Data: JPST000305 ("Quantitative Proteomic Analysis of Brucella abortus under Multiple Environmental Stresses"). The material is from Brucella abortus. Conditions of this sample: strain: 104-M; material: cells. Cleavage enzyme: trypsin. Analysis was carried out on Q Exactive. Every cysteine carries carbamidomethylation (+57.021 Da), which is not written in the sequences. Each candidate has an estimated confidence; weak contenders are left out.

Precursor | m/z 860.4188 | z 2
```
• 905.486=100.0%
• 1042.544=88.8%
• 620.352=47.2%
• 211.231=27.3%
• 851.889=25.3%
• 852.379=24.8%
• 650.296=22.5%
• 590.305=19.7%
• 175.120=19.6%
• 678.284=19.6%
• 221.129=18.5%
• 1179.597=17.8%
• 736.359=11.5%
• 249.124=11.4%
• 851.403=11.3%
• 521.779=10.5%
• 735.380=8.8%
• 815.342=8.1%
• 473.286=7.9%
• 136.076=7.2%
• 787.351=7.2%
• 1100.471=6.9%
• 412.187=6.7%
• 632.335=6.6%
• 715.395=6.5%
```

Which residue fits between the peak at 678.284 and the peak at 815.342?
The distance between the peaks is 137.058, which fits the residue mass of histidine (H), 137.059.

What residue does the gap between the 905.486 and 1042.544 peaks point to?
The residue matching the gap of 137.058 is histidine (H), residue mass 137.059.

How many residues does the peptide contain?
15 amino acid residues.

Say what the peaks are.
136.076 immonium Y
175.120 y1
221.129 a2
249.124 b2
412.187 b3
473.286 y5
521.779 y10(2+)
590.305 y11(2+)
620.352 y6
650.296 a5
678.284 b5
735.380 y7
736.359 y13(2+)
787.351 a6
815.342 b6
851.403 prec-H2O(2+)
905.486 y9
1042.544 y10
1100.471 b9
1179.597 y11

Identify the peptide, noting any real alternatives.
TFYEHHGLDFGGLAR, confident, 99%

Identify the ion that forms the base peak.
Identity of m/z 905.486: y9 - the last 9 residues (GLDFGGLAR), charge 1+.

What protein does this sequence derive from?
Penicillin-binding protein 1A (BruAb1_0926, Q57DJ4), residues 90 to 104.